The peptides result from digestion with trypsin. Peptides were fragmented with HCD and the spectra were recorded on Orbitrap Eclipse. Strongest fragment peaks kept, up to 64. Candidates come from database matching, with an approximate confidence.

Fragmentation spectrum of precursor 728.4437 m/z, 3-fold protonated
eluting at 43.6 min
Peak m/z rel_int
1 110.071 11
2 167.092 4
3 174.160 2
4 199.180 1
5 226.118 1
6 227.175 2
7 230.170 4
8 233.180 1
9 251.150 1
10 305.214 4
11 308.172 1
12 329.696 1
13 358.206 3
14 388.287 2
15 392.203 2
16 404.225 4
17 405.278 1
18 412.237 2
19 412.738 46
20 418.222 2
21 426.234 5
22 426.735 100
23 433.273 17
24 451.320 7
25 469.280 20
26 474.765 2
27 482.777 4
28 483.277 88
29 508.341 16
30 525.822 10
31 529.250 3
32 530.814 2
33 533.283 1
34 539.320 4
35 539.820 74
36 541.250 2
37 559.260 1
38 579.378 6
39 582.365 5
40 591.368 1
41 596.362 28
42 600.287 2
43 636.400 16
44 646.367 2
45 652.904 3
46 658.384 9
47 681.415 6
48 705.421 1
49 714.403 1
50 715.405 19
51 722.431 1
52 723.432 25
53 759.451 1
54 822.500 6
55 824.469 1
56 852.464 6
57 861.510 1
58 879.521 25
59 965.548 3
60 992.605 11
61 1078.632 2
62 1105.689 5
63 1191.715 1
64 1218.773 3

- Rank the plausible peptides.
  [+304.2071]-QPQGHLLLIGVSGAGK[+304.2071] (prob. 99%)

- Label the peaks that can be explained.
  y1	451.32
y2	508.34
y3	579.38
y4	636.40
y5	723.43
y6	822.50
y7	879.52
y8	992.61
y9	1105.69
y10	1218.77
b1	433.27
b3	658.38
b4	715.41
b5	852.46
b5^2	426.74
b6	965.55
b6^2	483.28
b7	1078.63
b7^2	539.82
b8	1191.72
b8^2	596.36
b9^2	652.90
b10^2	681.42
y5-H2O	705.42
y7-H2O	861.51
b5-NH3^2	418.22
b6-NH3^2	474.77
b7-H2O^2	530.81
a1	405.28
a5	824.47
int. LL-CO	199.18
int. PQ	226.12
int. LL	227.18
int. HL	251.15
int. GHL	308.17
int. PQGHL	533.28
int. PQGHLL	646.37
imm. H	110.07
whole tag	305.21

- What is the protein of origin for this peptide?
  Cytoplasmic dynein 1 heavy chain 1 (Dync1h1, Q9JHU4), residues 2926 to 2941.